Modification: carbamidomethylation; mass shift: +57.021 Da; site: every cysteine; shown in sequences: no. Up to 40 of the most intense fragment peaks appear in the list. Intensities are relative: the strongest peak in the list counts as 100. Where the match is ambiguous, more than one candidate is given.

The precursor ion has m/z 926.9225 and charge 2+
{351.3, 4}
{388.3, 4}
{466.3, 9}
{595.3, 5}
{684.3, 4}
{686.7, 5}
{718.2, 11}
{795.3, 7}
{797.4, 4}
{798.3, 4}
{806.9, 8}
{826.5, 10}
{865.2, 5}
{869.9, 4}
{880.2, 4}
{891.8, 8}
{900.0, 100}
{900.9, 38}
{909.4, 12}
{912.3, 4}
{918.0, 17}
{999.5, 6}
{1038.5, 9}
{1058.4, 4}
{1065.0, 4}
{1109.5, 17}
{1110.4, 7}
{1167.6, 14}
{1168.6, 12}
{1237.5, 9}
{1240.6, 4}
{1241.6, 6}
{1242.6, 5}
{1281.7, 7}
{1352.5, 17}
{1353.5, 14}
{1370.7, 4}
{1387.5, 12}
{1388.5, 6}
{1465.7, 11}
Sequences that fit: {"NSWLDGAANESLEN(deam)GFK": 0.95}
Modifications: deamidation on N14 | Calculated mass: 1851.8275 Da | Mass error: +1.6 ppm | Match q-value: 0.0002
Explained peaks: y3 = 351.3 | y4 = 466.3 | y5 = 595.3 | y7 = 795.3 | y9 = 1038.5 | y10 = 1109.5 | y12 = 1237.5 | y13 = 1352.5 | y14 = 1465.7 | y15^2 = 826.5 | y16^2 = 869.9 | b3 = 388.3 | b10 = 1058.4 | b13 = 1387.5 | b8-18 = 797.4 | b8-17 = 798.3 | b9-17 = 912.3 | b12-18 = 1240.6 | b12-17 = 1241.6 | parent-18^2 = 918.0 | y10 isotope = 1110.4 | b12-17 isotope = 1242.6 | y13 isotope = 1353.5 | b13 isotope = 1388.5

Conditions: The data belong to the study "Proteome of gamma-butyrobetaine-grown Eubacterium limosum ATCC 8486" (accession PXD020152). The sample was prepared from Eubacterium limosum. The sample: strain: ATCC 8486; genome: CP019962.1; material: cells; treatment: gamma-butyrobetaine as growth substrate; dose: 50 mM; medium: defined anaerobic low salt medium. enzyme=trypsin. Note that the instrument was Orbitrap Fusion. Fragment masses are of low resolution, good to about 0.5 m/z.